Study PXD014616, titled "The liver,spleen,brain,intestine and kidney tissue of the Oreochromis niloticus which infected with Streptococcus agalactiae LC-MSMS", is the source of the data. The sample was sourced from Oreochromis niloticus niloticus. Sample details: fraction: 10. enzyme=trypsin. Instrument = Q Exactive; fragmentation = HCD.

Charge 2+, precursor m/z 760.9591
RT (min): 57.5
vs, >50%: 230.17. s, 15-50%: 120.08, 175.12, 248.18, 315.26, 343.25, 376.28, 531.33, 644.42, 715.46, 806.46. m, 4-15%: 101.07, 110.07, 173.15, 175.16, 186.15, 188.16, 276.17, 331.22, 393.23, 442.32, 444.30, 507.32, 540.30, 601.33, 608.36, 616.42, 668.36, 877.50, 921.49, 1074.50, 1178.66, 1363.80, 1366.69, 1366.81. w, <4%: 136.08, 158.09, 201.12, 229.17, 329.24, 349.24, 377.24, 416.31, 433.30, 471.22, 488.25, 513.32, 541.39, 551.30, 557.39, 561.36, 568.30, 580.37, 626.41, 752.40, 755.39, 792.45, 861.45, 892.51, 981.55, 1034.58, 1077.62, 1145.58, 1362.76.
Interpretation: [TMT6plex]-ITSLAPTTMK[TMT6plex]
Match probability: 0.99
Chemical formula: C62[13C]8H123N13[15N]2O19S | Monoisotopic mass: 1519.9049 Da | Cleavages seen: 8 of 9 | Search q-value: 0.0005 | Precursor neutral mass: 1519.904 Da
Marked peaks:
m/z 230.17: cleaved tag
m/z 806.46: y(5)
m/z 376.28: y(1)
m/z 343.25: b(1)
m/z 715.46: b(5)
m/z 644.42: b(4)
m/z 315.26: a(1)
m/z 531.33: b(3)
m/z 444.30: b(2)
m/z 877.50: y(6)
m/z 1178.66: y(9)
m/z 507.32: y(2)
m/z 608.36: y(3)
m/z 616.42: a(4)
m/z 626.41: b(4)-H2O
m/z 513.32: b(3)-H2O
m/z 416.31: a(2)
m/z 1077.62: y(8)